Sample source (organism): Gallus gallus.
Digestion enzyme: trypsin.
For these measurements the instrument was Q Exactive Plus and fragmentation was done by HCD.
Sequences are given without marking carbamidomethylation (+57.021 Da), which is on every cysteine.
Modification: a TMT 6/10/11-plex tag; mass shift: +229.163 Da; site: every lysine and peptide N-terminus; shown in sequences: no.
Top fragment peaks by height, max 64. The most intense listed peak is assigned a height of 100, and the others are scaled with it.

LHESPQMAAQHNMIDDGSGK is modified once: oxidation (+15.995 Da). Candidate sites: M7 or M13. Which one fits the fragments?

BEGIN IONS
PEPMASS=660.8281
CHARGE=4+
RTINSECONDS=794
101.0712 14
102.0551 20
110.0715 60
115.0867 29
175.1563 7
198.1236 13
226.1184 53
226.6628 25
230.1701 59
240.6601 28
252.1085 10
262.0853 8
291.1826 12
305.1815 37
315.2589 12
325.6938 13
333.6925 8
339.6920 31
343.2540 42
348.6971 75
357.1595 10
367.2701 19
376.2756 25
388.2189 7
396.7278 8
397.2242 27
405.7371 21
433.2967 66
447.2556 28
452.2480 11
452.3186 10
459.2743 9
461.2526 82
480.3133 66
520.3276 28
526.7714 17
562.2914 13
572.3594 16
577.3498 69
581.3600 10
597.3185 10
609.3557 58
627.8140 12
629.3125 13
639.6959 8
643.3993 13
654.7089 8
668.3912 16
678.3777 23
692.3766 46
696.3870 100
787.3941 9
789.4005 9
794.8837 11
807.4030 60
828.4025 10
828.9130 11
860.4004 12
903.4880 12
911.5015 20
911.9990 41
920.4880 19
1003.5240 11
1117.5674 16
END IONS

site: M13 | peptide: LHESPQMAAQHNM[Oxidation]IDDGSGK. Modification at M13 explains b7++ at 526.7714, b8++ at 562.2914 and y13++ at 794.8837; modification at M7 does not.

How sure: very strong
Assignments:
| m/z | ion |
|---|---|
| 101.0712 | imm(Q) |
| 102.0551 | imm(E) |
| 110.0715 | imm(H) |
| 198.1236 | int PQ-CO |
| 226.1184 | int PQ |
| 230.1701 | intact tag |
| 240.6601 | b2++ |
| 252.1085 | int HN |
| 262.0853 | int NM[Oxidation] |
| 305.1815 | b3++ |
| 315.2589 | a1 |
| 339.6920 | b4-H2O++ |
| 343.2540 | b1 |
| 348.6971 | b4++ |
| 357.1595 | int PQM |
| 376.2756 | y1 |
| 388.2189 | b5-H2O++ |
| 397.2242 | b5++ |
| 433.2967 | y2 |
| 452.2480 | b6-H2O++ |
| 452.3186 | a2 |
| 461.2526 | b6++ |
| 480.3133 | b2 |
| 520.3276 | y3 |
| 526.7714 | b7++ |
| 562.2914 | b8++ |
| 577.3498 | y4 |
| 581.3600 | a3 |
| 609.3557 | b3 |
| 668.3912 | a4 |
| 678.3777 | b4-H2O |
| 692.3766 | y5 |
| 696.3870 | b4 |
| 787.3941 | b12++ |
| 789.4005 | y6-H2O |
| 794.8837 | y13++ |
| 807.4030 | y6 |
| 828.4025 | y14-CH4SO++ |
| 860.4004 | y14++ |
| 903.4880 | b6-H2O |
| 920.4880 | y7 |
| 1003.5240 | y8-CH4SO |
| 1117.5674 | y9-CH4SO |